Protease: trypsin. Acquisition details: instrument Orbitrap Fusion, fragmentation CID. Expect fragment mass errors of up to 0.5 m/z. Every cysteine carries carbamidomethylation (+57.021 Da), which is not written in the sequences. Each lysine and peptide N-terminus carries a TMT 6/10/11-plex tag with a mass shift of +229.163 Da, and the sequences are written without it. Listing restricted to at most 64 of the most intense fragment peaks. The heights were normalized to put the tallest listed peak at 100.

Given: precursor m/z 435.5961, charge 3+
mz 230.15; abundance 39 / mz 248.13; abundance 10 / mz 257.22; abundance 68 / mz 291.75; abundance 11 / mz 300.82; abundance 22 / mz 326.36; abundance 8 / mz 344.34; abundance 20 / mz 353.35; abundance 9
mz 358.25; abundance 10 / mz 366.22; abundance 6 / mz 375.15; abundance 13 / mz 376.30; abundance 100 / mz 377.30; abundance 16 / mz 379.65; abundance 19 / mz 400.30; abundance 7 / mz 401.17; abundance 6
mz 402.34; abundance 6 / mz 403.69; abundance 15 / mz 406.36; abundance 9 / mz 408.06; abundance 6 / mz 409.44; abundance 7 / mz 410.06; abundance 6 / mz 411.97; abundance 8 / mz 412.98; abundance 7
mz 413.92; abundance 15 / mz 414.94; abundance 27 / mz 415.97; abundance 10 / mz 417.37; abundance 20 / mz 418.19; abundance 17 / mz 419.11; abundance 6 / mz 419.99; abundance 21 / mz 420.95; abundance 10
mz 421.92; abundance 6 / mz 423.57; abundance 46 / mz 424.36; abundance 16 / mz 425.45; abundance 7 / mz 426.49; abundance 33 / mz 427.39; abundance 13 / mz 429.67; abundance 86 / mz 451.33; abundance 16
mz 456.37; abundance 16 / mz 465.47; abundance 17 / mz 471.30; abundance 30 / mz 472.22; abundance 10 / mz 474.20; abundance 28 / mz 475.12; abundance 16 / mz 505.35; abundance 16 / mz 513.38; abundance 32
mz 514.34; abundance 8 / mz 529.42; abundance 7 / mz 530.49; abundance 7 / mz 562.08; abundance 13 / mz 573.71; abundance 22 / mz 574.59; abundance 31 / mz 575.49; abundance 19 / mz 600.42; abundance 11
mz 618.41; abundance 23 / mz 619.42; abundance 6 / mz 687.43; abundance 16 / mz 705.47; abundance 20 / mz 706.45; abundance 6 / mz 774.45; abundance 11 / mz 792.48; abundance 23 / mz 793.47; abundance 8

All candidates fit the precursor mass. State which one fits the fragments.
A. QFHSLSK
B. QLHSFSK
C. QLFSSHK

Answer: C

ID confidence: firm, 99%
Peaks accounted for:
y1 376.30
y2 513.38
y2 2+ 257.22
y3 600.42
y4 687.43
y4 3+ 230.15
b1 358.25
b2 471.30
b3 618.41
b4 705.47
b4 2+ 353.35
b5 792.48
b5-H2O 774.45
y4 2+ or b4-H2O 2+ 344.34
b6 2+ or y6-H2O 2+ 465.47
p-H2O 3+ 429.67
y1 iso1 377.30
b2 iso1 472.22
y2 iso1 514.34
b3 iso1 619.42
b4 iso1 706.45
b5 iso1 793.47